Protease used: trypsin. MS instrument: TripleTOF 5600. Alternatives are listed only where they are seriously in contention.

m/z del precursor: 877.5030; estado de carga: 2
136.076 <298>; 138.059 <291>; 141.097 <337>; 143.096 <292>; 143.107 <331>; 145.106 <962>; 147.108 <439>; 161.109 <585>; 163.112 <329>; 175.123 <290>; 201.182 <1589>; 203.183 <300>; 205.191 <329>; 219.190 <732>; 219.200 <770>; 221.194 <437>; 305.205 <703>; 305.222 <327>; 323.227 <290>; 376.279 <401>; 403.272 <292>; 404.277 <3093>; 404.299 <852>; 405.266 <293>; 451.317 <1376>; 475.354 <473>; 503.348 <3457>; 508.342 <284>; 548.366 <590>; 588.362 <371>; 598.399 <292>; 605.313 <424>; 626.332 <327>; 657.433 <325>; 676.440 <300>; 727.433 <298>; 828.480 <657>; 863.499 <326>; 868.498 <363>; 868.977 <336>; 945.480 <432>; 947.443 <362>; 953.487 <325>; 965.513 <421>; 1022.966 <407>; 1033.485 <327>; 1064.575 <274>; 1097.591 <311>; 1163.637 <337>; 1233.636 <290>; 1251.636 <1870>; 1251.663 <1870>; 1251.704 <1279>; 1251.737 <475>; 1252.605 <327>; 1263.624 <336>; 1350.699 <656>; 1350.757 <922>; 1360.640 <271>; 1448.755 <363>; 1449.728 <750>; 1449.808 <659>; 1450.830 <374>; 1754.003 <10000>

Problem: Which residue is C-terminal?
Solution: K = lysine.

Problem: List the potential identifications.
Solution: (+304.21)-VVPGSGPEEFK(+304.21)
Confidence in the match: firm, 98%
Competing matches: none in contention

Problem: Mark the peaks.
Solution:
376.279 → a1
404.277 → b1
451.317 → y1
475.354 → a2
503.348 → b2
626.332 → y9(2+)
657.433 → b4
727.433 → y3
868.498 → prec-H2O(2+)
868.977 → prec-NH3(2+)
1097.591 → y7
1233.636 → y9-H2O
1251.663 → y9
1350.699 → y10
1754.003 → prec

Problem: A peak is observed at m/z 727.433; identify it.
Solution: The peak at m/z 727.433 is y3: the last 3 residues (EFK), charge 1+.

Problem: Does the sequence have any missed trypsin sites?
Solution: It has none.

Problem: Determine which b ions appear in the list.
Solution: b1, b2 and b4.